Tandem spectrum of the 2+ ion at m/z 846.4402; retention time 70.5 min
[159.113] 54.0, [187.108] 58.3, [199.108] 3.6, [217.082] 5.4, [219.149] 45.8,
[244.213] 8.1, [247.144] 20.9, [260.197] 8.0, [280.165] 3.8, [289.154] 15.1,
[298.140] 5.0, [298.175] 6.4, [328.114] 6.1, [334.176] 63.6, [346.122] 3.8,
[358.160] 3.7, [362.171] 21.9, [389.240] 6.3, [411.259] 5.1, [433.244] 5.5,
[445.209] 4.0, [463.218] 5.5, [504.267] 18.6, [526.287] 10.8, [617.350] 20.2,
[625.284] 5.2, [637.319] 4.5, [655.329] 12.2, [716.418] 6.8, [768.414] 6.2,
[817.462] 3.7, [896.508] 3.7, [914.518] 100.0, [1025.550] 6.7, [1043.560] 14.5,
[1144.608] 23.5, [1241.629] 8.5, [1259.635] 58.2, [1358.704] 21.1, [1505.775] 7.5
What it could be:
1) SVFVDTEPTVIDEIK, probability 99%
Elemental formula: C76H122N16O27 | Theoretical neutral mass: 1690.8665 Da | Mass error: -0.4 ppm | Explained intensity: 93% | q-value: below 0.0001 | Measured neutral mass: 1690.866 Da | Order taken from the database: S1-V2, I14-K15
Fragment ions: 260.197 = y2 | 389.240 = y3 | 504.267 = y4 | 617.350 = y5 | 716.418 = y6 | 817.462 = y7 | 914.518 = y8 | 1043.560 = y9 | 1144.608 = y10 | 1259.635 = y11 | 1358.704 = y12 | 1505.775 = y13 | 187.108 = b2 | 334.176 = b3 | 433.244 = b4 | 896.508 = y8-H2O | 1025.550 = y9-H2O | 1241.629 = y11-H2O | 159.113 = a2 | 199.108 = int PT | 217.082 = int DT | 219.149 = int VF-CO | 247.144 = int VF | 280.165 = int PTV-H2O | 298.175 = int PTV | 328.114 = int DTE-H2O | 346.122 = int DTE | 358.160 = int IDE | 362.171 = int FVD | 411.259 = int PTVI | 463.218 = int FVDT | 526.287 = int PTVID | 655.329 = int PTVIDE

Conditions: The sample comes from Entamoeba histolytica HM-1:IMSS. Experimental condition: strain: HM-1:IMSS; material: trophozoites; genotype: empty vector (pEhEx-HA mock); treatment: DSP crosslinking; medium: BIS medium; extract: anti-HA co-immunoprecipitation eluate. The peptides come from proteins digested with trypsin. The instrument in this experiment was Orbitrap Fusion Lumos.